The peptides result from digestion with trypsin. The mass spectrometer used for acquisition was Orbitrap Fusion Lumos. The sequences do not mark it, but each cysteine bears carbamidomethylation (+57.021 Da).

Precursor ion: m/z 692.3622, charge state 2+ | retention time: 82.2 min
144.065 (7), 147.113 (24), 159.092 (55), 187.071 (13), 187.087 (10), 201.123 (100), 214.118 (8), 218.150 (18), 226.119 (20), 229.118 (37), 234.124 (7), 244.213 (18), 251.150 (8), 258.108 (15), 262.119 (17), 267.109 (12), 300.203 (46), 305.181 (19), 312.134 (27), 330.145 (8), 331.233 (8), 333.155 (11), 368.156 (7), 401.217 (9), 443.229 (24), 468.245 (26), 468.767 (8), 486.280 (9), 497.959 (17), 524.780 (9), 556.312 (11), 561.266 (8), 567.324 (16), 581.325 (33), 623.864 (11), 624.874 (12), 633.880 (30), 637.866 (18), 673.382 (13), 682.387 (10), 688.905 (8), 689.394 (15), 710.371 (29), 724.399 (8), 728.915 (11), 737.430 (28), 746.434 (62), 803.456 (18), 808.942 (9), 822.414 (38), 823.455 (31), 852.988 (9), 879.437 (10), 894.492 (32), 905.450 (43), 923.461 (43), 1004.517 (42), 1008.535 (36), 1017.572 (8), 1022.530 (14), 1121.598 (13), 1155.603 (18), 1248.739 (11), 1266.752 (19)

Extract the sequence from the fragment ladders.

The precursor has m/z 692.3622 and charge 2+, which gives a neutral mass of 1382.710 Da.

y ladder, starting at 19.018 for water plus a proton, read from the C-terminus:
y1 147.113: +128.095 = K
y3 305.181: +158.068 = possibly A + S, or G + T
y4 468.245: +163.064 = Y
y5 581.325: +113.080 = L/I
y6 710.371: +129.046 = E
y7 823.455: +113.084 = L/I
y8 894.492: +71.037 = A
y9 1008.535: +114.043 = N
y10 1155.603: +147.068 = F
What remains between the final y ion and the whole peptide (MH+)? 228.11 = possibly D + L/I, or E + V

b ladder (N-terminus first), start = proton (1.007):
b2 229.118: +228.111 = possibly D + L/I, or E + V, or M + P
b ion 561.266: +332.148 = an open gap

Reading, N- to C-terminus: [228.111]FNALELY[158.068]K (unresolved stretches are given as masses). Each L may be isoleucine.

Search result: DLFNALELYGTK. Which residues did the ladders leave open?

228.111: DL, 228.111 by calculation
158.068: GT, 158.069 by calculation
Peptide mass: 1382.708 Da (calculated).

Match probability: 0.99
Peak assignments:
147.113 → y1
201.123 → a2
229.118 → b2
305.181 → y3
333.155 → int(FNA)
468.245 → y4
561.266 → b5
581.325 → y5
710.371 → y6
823.455 → y7
894.492 → y8
1008.535 → y9
1155.603 → y10